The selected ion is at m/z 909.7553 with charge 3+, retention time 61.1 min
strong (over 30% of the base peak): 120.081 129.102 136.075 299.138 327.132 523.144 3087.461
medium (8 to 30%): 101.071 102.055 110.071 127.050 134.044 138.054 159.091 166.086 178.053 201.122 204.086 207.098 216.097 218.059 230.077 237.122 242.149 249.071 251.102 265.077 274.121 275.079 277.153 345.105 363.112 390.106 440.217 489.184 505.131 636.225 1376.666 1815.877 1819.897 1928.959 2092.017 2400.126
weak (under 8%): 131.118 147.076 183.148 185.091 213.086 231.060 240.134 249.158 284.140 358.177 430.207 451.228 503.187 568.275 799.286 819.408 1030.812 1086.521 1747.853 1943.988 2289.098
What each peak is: 134.044 [y1 +D], 249.071 [y2 +D], 363.112 [y4 +GG], 523.144 [y5 +C[+57.0215]], 636.225 [y6 +L], 799.286 [y7 +Y], 327.132 [b2 +YY], 440.217 [b3 +I], 568.275 [b4 +Q], 1815.877 [b15], 1928.959 [b16 +L], 2092.017 [b17 +Y], 231.060 [y2-18], 345.105 [y4-18], 505.131 [y5-18], 299.138 [a2], 218.059 [int C[+57.0215]G], 230.077 [int GGD], 242.149 [int IQ], 249.158 [int YI-28], 274.121 [int LC[+57.0215]], 275.079 [int C[+57.0215]GG], 277.153 [int YI], 390.106 [int C[+57.0215]GGD], 101.071 [immonium Q], 136.075 [immonium Y]
Putative IDs:
* YYIQQDTKGDYQKALLYLC[+57.0215]GGDD, probable, 90%
Mods: carbamidomethylation on C19
Formula: C121H179N29O41S
Theoretical neutral mass: 2726.2534 Da
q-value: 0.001
From protein: Annexin A2 (Anxa2, P07356)
Position in protein: 317-339
Organism: Mus musculus
Residues the ladder does not order: Q5-L15

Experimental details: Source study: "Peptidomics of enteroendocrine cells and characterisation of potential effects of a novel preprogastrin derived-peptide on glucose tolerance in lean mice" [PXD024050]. Biological source: Mus musculus. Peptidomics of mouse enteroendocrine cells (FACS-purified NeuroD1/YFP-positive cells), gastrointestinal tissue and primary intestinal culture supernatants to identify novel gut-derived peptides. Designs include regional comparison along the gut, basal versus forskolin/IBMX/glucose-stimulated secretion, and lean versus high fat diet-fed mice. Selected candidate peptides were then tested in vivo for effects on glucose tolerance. Protease: none. The mass spectrometer was Q Exactive.